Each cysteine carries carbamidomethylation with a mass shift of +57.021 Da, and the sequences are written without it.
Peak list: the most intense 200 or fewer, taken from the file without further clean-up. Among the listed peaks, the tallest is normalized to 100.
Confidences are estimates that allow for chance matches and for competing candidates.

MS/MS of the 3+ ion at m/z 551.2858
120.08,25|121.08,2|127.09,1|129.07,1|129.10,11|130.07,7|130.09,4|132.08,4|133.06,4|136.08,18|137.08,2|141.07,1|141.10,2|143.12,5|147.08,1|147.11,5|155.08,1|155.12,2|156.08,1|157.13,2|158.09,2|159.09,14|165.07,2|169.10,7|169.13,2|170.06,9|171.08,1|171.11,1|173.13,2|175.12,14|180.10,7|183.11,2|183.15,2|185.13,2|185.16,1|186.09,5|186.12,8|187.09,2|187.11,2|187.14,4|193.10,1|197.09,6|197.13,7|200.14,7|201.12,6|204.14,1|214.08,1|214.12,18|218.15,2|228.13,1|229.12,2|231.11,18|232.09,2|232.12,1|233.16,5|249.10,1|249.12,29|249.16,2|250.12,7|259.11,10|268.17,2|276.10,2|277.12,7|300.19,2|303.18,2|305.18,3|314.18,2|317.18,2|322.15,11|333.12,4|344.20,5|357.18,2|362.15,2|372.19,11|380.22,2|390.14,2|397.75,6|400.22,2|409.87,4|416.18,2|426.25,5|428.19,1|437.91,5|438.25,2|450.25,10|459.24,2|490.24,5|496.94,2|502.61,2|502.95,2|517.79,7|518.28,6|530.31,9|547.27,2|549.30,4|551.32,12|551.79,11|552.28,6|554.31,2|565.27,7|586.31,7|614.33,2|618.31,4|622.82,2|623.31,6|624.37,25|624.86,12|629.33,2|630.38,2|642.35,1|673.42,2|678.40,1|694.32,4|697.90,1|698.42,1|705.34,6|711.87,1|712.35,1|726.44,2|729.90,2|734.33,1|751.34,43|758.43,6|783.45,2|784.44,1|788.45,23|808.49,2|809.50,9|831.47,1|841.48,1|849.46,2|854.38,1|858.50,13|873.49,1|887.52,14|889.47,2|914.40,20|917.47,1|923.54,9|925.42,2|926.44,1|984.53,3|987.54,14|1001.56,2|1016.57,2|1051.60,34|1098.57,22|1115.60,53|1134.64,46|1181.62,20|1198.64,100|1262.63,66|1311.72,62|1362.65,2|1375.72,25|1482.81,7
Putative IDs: {"EFIM[Oxidation]QEVLRPM[Oxidation]AR": "90%"}
Modified residues: oxidation on M4 and oxidation on M11
Calculated monoisotopic mass: 1650.8222 Da
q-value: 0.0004
Species: Sordaria macrospora
Measured neutral mass: 1650.836 Da
Residues whose order the peaks leave open: E1-F2, L8-R9, P10-A12
Peak identities: y1 +R (175.12), y4 +PM[Oxidation]A (490.24), y6^2 +LR (380.22), y7 +V (858.50), y8 +E (987.54), y9 +Q (1115.60), y10 +M[Oxidation] (1262.63), y11 +I (1375.72), y11^3 (459.24), b2 +EF (277.12), y1-NH3 (158.09), y4-CH4SO (426.25), y7-NH3 (841.48), y8-CH4SO (923.54), y9-CH4SO (1051.60), y9-NH3 (1098.57), y9-H2O^2 (549.30), y10-CH4SO (1198.64), y10-H2O^2 (622.82), y10-NH3^2 (623.31), y11-CH4SO (1311.72), b2-H2O (259.11), b3-H2O (372.19), a2 (249.12), Imm-F (120.08), Imm-F+i (121.08), a2+i (250.12)

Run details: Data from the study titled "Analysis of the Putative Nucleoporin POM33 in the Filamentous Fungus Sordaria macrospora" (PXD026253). Source organism: Sordaria macrospora. Conditions of this sample: material: mycelium; medium: biomalt maize medium (BMM), liquid; time: 3 days growth; extract: anti-TagRFP-T pulldown, in-gel tryptic digest. The digestion used trypsin. The peptides were measured on Q Exactive HF. Where isotope peaks gave a fragment's charge, it was converted to its singly charged m/z.